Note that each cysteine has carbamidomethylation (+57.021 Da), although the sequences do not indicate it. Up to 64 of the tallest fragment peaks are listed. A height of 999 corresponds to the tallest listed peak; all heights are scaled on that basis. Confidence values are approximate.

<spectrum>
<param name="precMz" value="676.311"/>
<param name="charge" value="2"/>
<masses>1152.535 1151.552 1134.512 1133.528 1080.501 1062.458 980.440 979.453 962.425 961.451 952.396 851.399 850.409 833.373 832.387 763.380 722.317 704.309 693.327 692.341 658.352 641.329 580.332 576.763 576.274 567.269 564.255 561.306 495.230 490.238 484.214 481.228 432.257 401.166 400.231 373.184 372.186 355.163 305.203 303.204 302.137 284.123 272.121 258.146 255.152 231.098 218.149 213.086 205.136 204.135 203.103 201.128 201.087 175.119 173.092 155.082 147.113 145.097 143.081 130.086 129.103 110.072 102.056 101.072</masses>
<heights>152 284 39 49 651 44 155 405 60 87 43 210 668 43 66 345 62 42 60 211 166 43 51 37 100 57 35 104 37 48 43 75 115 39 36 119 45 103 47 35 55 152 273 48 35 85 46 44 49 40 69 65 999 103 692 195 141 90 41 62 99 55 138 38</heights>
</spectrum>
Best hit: AEATESAMEREK
P(correct): 99%
Mods: none | Formula: C53H90N16O23S | Monoisotopic mass: 1350.6085 Da | Bonds covered: 9 of 11 | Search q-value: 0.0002 | Protein: Heterogeneous nuclear ribonucleoproteins A2/B1 (Hnrnpa2b1, A0ABK0KZ59) | Protein positions: 407-418 | Protein's organism: Rattus norvegicus
Marked peaks: 102.06 -> Imm-E, 129.10 -> y1-H2O, 130.09 -> y1-NH3, 147.11 -> y1, 173.09 -> a2, 201.09 -> b2, 203.10 -> TE-CO internal, 213.09 -> TE-H2O internal, 231.10 -> TE internal, 258.15 -> y2-H2O, 272.12 -> b3, 284.12 -> EAT-H2O internal, 302.14 -> EAT internal, 355.16 -> b4-H2O, 373.18 -> y6-H2O++, 432.26 -> y3, 481.23 -> y8-H2O++, 561.31 -> y4, 567.27 -> y10-H2O++, 576.27 -> y10++, 692.34 -> y5, 763.38 -> y6, 833.37 -> y7-NH3, 850.41 -> y7, 961.45 -> y8-H2O, 962.43 -> y8-NH3, 979.45 -> y8, 1080.50 -> y9, 1133.53 -> y10-H2O, 1134.51 -> y10-NH3, 1151.55 -> y10

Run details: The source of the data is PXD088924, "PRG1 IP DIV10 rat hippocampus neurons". Species sampled: Rattus norvegicus. Experimental condition: material: primary hippocampal neurons, immunoprecipitate; time: 10 days in vitro. The proteins underwent trypsin digestion. Instrument used: Q Exactive HF-X. Processing: isotope clusters collapsed and converted to charge 1; other peaks left as measured.